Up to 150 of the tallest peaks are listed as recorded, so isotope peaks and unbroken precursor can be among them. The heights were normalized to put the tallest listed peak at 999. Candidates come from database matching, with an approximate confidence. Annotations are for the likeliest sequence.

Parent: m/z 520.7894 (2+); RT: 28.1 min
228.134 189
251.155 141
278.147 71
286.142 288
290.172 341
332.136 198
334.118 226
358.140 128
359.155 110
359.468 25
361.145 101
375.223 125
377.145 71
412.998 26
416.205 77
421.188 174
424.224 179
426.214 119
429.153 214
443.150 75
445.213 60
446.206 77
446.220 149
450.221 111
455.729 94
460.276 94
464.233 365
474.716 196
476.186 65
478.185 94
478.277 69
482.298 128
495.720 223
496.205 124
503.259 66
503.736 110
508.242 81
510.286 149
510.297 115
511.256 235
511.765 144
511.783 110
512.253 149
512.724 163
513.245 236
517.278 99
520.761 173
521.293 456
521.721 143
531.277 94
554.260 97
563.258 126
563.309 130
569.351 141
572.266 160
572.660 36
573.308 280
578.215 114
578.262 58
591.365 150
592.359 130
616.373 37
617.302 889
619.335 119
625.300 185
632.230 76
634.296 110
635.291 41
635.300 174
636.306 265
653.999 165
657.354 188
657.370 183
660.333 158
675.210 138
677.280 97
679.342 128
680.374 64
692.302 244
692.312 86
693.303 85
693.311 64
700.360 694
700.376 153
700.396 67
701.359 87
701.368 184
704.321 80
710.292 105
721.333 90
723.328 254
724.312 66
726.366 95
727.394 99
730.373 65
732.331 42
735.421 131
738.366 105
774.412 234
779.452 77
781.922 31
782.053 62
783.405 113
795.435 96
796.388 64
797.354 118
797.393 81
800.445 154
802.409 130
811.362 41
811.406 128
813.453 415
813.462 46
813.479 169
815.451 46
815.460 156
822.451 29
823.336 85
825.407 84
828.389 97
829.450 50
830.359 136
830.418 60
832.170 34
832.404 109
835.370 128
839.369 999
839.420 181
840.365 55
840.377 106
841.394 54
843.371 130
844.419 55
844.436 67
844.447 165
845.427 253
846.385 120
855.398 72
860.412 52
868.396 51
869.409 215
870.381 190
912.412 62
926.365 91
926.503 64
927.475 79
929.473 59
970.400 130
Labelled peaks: 228.134 = b2 | 450.221 = y4 | 460.276 = b4-H2O | 478.277 = b4 | 511.783 = parent-H2O^2 | 563.309 = y5 | 591.365 = b5 | 700.360 = y6 | 701.359 = y6 13C | 779.452 = b7 | 795.435 = y7-H2O | 813.453 = y7
Match: NLIHISTDK (very likely)
Formula: C45H77N13O15
Error: -1.9 ppm
Explained intensity: 11%
Bonds covered: 5 of 8
Species: Candidatus Lokiarchaeum
Measured neutral mass: 1039.564 Da

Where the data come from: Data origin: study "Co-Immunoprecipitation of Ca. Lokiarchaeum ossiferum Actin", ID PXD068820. Source species: Candidatus Lokiarchaeum ossiferum. Sample conditions: material: formaldehyde-crosslinked cell lysate; treatment: IgG beads (control); extract: immunoprecipitation, on-bead digest. Cleavage enzyme: trypsin. Spectra from timsTOF HT.